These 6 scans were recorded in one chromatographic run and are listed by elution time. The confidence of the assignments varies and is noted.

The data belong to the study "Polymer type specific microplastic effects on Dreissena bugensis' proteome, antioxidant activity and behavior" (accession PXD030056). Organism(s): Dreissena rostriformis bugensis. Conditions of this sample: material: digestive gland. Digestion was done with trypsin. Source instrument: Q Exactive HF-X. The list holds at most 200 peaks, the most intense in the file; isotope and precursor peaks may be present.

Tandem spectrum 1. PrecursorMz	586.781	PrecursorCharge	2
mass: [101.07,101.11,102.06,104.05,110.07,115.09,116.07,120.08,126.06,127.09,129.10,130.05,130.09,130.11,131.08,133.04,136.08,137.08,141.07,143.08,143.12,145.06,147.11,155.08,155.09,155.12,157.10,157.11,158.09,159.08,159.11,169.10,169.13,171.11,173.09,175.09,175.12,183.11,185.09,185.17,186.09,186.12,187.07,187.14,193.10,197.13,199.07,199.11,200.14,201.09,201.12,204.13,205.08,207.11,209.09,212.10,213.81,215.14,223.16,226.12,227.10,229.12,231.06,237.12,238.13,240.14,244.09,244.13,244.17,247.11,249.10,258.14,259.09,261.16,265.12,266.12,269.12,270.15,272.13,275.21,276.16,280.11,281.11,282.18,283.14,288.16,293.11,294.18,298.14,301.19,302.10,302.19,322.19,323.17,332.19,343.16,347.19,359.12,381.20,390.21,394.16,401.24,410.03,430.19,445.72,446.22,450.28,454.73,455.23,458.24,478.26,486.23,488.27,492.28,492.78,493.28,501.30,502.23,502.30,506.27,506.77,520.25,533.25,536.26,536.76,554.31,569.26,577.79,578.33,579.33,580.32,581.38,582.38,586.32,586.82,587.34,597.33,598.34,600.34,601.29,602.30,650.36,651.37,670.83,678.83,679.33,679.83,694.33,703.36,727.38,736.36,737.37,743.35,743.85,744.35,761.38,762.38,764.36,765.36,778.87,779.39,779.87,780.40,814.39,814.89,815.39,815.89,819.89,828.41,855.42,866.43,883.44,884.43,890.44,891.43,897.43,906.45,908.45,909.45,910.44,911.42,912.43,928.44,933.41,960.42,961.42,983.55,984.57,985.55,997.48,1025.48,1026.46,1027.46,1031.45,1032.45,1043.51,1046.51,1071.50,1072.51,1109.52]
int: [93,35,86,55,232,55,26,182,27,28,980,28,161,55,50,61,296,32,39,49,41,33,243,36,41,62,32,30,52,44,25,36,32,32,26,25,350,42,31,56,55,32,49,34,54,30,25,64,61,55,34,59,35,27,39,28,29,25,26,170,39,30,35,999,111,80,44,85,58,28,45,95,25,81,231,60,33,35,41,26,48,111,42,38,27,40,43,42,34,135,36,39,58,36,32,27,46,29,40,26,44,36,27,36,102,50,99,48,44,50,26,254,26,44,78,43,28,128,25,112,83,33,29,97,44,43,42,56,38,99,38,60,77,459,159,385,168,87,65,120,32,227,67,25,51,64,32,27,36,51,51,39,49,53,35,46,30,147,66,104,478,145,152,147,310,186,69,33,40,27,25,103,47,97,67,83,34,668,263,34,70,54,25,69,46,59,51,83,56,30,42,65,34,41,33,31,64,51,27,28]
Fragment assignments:
* 175.12 = y(1)
* 322.19 = y(2)
* 450.28 = y(3)
* 579.33 = y(4)
* 650.36 = y(5)
* 390.21 = y(6)(2+)
* 908.45 = y(7)
* 454.73 = y(7)(2+)
* 536.26 = y(8)(2+)
* 265.12 = b(2)
* 394.16 = b(3)
* 157.11 = y(1)-H2O
* 158.09 = y(1)-NH3
* 381.20 = y(6)-H2O(2+)
* 890.44 = y(7)-H2O
* 891.43 = y(7)-NH3
* 445.72 = y(7)-H2O(2+)
* 247.11 = b(2)-H2O
* 237.12 = a(2)
* 101.11 = imm K
* 102.06 = imm E
* 120.08 = imm F
* 136.08 = imm Y
* 137.08 = imm Y iso1
* 238.13 = a(2) iso1
* 266.12 = b(2) iso1
* 446.22 = y(7)-H2O(2+) iso1
* 455.23 = y(7)(2+) iso1
* 536.76 = y(8)(2+) iso1
* 651.37 = y(5) iso1
* 909.45 = y(7) iso1
* 910.44 = y(7) iso2
What it could be: {"TYEEAEKFR": "99%"}

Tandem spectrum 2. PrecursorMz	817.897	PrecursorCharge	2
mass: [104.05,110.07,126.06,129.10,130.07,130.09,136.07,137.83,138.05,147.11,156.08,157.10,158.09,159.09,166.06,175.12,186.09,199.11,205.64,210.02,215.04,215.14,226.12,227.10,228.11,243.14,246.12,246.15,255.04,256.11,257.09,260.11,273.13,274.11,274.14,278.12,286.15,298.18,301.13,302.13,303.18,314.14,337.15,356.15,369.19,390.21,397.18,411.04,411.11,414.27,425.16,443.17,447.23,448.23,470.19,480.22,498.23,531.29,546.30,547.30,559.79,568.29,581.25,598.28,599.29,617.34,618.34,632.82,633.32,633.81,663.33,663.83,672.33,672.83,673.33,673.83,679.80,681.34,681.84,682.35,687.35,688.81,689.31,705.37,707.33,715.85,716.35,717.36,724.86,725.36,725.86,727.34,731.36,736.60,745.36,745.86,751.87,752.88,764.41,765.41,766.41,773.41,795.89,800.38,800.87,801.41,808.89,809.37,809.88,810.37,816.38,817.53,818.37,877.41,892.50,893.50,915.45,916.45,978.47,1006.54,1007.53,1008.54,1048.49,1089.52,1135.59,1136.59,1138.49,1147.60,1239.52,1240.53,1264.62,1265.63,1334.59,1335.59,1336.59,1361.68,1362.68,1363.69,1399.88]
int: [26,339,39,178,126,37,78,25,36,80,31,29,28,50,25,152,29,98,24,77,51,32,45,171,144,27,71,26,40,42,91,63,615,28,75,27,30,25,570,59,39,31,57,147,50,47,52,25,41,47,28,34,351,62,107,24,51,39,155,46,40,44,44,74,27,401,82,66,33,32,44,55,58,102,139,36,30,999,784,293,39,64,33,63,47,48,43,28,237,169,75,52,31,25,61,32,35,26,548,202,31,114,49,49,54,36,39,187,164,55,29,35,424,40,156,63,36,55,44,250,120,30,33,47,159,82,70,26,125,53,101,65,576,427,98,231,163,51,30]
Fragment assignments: no assignments
What it could be: no reliable match

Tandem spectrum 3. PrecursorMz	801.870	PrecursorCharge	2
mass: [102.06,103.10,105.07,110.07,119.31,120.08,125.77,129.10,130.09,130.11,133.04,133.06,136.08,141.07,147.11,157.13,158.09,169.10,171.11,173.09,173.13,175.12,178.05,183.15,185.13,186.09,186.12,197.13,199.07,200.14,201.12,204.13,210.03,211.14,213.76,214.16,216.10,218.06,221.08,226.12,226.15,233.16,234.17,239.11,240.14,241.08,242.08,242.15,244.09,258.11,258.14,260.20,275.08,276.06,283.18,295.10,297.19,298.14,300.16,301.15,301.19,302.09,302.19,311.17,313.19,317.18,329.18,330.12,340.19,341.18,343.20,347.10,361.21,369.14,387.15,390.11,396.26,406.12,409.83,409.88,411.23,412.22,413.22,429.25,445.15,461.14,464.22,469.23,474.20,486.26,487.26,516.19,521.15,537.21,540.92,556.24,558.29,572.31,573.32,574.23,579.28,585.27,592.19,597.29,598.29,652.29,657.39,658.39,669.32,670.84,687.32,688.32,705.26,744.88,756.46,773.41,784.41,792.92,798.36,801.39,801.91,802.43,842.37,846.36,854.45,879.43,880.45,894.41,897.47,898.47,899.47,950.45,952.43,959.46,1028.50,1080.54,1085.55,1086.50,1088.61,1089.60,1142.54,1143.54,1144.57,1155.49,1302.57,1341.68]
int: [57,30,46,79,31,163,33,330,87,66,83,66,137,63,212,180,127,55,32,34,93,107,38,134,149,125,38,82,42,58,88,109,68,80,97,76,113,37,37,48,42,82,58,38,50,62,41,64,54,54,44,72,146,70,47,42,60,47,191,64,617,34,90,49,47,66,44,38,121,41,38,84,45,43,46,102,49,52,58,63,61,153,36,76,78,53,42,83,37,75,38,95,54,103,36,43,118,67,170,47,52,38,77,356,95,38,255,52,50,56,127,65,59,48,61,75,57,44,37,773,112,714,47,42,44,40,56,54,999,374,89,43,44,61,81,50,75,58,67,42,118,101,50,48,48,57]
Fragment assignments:
* 147.11 = y(1)
* 204.13 = y(2)
* 301.19 = y(3)
* 429.25 = y(4)
* 558.29 = y(5)
* 687.32 = y(6)
* 897.47 = y(8)
* 1028.50 = y(9)
* 1085.55 = y(10)
* 1142.54 = y(11)
* 1302.57 = y(12)
* 185.13 = b(2)
* 300.16 = b(3)
* 574.23 = b(6)
* 705.26 = b(7)
* 129.10 = y(1)-H2O
* 130.09 = y(1)-NH3
* 186.12 = y(2)-H2O
* 283.18 = y(3)-H2O
* 411.23 = y(4)-H2O
* 412.22 = y(4)-NH3
* 669.32 = y(6)-H2O
* 880.45 = y(8)-NH3
* 1155.49 = b(11)-H2O
* 157.13 = a(2)
* 275.08 = internal C(cam)GG
* 340.19 = internal PLE
* 347.10 = internal ADC(cam)
* 369.14 = internal EEQ-H2O
* 387.15 = internal EEQ
* 390.11 = internal DC(cam)GG
* 406.12 = internal C(cam)GGM
* 469.23 = internal PLEE
* 597.29 = internal PLEEQ
* 102.06 = imm E
* 133.04 = imm C(cam)
* 130.11 = y(1)-H2O iso1
* 302.19 = y(3) iso1
* 413.22 = y(4)-NH3 iso1
* 598.29 = internal PLEEQ iso1
* 688.32 = y(6) iso1
* 898.47 = y(8) iso1
* 899.47 = y(8) iso2
* 1143.54 = y(11) iso1
What it could be: {"IADC(cam)GGMPLEEQPGK picked at isotope +1": "99%"}

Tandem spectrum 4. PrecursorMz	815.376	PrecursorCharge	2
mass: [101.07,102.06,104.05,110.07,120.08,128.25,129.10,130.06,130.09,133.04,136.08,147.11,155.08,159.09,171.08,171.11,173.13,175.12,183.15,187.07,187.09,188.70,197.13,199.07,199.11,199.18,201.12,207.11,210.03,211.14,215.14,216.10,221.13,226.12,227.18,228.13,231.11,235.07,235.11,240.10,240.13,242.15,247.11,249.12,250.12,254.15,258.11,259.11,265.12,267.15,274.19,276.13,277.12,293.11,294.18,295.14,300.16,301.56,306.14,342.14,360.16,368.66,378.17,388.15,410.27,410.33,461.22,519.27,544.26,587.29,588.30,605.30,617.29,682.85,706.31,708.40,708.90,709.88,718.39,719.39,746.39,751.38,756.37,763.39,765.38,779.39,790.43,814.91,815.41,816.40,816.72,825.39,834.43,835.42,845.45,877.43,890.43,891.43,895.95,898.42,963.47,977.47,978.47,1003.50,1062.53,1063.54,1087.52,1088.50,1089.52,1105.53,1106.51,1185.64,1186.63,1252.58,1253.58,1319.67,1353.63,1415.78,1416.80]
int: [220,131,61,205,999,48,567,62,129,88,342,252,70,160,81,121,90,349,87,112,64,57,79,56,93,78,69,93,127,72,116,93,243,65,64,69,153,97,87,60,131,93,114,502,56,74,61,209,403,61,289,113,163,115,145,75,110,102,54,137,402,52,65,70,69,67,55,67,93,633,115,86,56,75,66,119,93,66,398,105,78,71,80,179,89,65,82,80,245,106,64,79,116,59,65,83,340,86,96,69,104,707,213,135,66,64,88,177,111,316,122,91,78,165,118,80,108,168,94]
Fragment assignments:
* 175.12 = y(1)
* 274.19 = y(2)
* 605.30 = y(4)
* 718.39 = y(5)
* 890.43 = y(7)
* 977.47 = y(8)
* 1105.53 = y(9)
* 1252.58 = y(10)
* 1353.63 = y(11)
* 277.12 = b(2)
* 378.17 = b(3)
* 587.29 = y(4)-H2O
* 1087.52 = y(9)-H2O
* 1088.50 = y(9)-NH3
* 544.26 = y(9)-H2O(2+)
* 259.11 = b(2)-H2O
* 360.16 = b(3)-H2O
* 102.06 = a(1)
* 249.12 = a(2)
* 216.10 = internal QS
* 276.13 = internal FQ
* 101.07 = imm Q
* 120.08 = imm F
* 159.09 = imm W
* 250.12 = a(2) iso1
* 588.30 = y(4)-H2O iso1
* 719.39 = y(5) iso1
* 891.43 = y(7) iso1
* 978.47 = y(8) iso1
* 1253.58 = y(10) iso1
What it could be: {"EFTFQSGDLW(ox)EVR": "75%", "something else": "25%"}

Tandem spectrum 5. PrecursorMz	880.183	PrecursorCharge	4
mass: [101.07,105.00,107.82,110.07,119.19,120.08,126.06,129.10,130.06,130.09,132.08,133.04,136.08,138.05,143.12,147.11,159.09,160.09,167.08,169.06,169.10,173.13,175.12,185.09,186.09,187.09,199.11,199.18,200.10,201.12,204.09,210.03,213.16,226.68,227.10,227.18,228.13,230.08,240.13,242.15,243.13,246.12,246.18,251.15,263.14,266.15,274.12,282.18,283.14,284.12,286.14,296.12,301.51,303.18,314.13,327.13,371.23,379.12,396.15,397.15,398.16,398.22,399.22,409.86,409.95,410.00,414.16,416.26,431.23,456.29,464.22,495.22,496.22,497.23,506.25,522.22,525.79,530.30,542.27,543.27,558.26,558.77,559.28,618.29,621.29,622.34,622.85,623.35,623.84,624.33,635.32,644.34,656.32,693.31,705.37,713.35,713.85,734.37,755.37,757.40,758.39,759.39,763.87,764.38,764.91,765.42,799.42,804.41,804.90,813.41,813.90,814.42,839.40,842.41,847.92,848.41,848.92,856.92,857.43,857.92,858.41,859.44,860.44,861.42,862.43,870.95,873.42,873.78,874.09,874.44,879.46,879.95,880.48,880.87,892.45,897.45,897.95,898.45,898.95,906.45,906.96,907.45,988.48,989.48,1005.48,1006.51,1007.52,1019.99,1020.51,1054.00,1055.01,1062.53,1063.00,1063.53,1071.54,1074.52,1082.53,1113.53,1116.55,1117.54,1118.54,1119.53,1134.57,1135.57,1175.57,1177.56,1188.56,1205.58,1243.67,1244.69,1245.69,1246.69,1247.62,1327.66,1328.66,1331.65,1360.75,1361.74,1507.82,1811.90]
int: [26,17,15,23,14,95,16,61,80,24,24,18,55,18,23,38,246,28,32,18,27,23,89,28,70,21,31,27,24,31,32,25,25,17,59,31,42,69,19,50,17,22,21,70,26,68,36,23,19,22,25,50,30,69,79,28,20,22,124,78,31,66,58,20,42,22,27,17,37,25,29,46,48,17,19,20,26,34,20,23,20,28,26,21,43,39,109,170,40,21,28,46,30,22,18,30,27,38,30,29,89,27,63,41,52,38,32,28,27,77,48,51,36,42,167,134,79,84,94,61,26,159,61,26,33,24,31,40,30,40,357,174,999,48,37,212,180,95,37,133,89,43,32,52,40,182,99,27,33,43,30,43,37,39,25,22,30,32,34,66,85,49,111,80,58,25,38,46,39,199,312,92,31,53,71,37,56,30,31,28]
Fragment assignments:
* 175.12 = y(1)
* 303.18 = y(2)
* 416.26 = y(3)
* 530.30 = y(4)
* 644.34 = y(5)
* 758.39 = y(6)
* 859.44 = y(7)
* 1006.51 = y(8)
* 1134.57 = y(9)
* 1205.58 = y(10)
* 242.15 = b(3)
* 542.27 = b(5)
* 656.32 = b(6)
* 713.35 = b(7)
* 763.87 = b(14)(2+)
* 813.41 = b(15)(2+)
* 856.92 = b(16)(2+)
* 1811.90 = b(17)
* 906.45 = b(17)(2+)
* 842.41 = y(7)-NH3
* 988.48 = y(8)-H2O
* 989.48 = y(8)-NH3
* 1116.55 = y(9)-H2O
* 1117.54 = y(9)-NH3
* 558.77 = y(9)-H2O(2+)
* 1188.56 = y(10)-NH3
* 804.41 = b(15)-H2O(2+)
* 804.90 = b(15)-NH3(2+)
* 847.92 = b(16)-H2O(2+)
* 897.45 = b(17)-H2O(2+)
* 1054.00 = b(20)-H2O(2+)
* 143.12 = a(2)
* 173.13 = internal TV-CO
* 199.11 = internal PE-CO
* 200.10 = internal AQ
* 201.12 = internal TV
* 227.10 = internal PE
* 228.13 = internal NI
* 230.08 = internal DN
* 246.12 = internal SW-CO
* 274.12 = internal SW
* 286.14 = internal GVE
* 296.12 = internal PES-H2O
* 314.13 = internal PES
* 101.07 = imm Q
* 110.07 = imm H
* 120.08 = imm F
* 136.08 = imm Y
* 159.09 = imm W
* 160.09 = imm W iso1
* 543.27 = b(5) iso1
* 559.28 = y(9)-H2O(2+) iso1
* 764.38 = b(14)(2+) iso1
* 848.41 = b(16)-H2O(2+) iso1
* 848.92 = b(16)-H2O(2+) iso2
* 857.43 = b(16)(2+) iso1
* 860.44 = y(7) iso1
* 897.95 = b(17)-H2O(2+) iso1
* 898.45 = b(17)-H2O(2+) iso2
* 898.95 = b(17)-H2O(2+) iso3
* 906.96 = b(17)(2+) iso1
* 1007.52 = y(8) iso1
* 1118.54 = y(9)-NH3 iso1
* 1135.57 = y(9) iso1
What it could be: {"GIAYHNGVERVDNTVSVPESWAQFTNNNIQR picked at isotope +2": "99%"}

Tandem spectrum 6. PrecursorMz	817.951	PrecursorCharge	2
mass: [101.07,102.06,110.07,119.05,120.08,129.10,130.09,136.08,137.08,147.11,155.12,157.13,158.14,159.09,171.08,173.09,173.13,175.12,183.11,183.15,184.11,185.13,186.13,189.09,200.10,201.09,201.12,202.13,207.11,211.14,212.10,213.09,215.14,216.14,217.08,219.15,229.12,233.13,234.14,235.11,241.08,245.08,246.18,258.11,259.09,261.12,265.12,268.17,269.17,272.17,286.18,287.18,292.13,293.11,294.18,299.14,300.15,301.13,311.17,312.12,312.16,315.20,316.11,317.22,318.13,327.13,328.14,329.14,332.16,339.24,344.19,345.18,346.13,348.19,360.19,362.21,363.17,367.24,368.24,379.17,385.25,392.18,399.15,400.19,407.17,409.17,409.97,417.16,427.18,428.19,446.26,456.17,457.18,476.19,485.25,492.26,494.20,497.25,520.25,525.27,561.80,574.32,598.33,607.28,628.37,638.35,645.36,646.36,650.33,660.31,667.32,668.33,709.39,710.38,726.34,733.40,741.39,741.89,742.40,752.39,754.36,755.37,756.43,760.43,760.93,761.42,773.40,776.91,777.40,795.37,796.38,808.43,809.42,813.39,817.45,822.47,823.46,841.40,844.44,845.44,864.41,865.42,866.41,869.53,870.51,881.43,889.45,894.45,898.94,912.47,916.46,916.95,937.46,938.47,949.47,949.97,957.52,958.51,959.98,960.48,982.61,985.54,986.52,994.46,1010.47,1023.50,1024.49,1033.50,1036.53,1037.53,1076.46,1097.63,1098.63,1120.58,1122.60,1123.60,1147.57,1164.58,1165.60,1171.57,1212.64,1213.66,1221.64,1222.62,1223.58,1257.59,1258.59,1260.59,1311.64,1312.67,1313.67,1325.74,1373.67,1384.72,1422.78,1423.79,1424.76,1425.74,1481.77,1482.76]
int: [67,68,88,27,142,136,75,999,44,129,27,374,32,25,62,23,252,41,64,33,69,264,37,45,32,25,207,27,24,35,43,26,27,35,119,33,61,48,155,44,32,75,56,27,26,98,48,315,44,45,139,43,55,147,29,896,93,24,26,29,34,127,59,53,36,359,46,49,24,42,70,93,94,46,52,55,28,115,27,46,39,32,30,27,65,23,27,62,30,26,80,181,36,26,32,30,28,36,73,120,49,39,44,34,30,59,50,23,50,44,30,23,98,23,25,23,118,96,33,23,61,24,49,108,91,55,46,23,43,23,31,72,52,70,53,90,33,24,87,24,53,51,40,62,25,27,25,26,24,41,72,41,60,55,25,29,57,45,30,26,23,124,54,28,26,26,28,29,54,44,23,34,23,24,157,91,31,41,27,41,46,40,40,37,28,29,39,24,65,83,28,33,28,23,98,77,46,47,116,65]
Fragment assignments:
* 175.12 = y(1)
* 272.17 = y(2)
* 385.25 = y(3)
* 628.37 = y(6)
* 756.43 = y(7)
* 869.53 = y(8)
* 982.61 = y(9)
* 1097.63 = y(10)
* 1212.64 = y(11)
* 1325.74 = y(12)
* 1422.78 = y(13)
* 760.43 = y(14)(2+)
* 212.10 = b(2)
* 292.13 = b(3)-NH3
* 184.11 = a(2)
* 808.43 = precursor-H2O(2+)
* 817.45 = precursor(2+)
* 101.07 = imm Q
* 760.93 = y(14)(2+) iso1
* 1098.63 = y(10) iso1
* 1213.66 = y(11) iso1
* 1423.79 = y(13) iso1
What it could be: {"NPPIDDIIQSGVIPR picked at isotope +1": "65%", "something else": "35%"}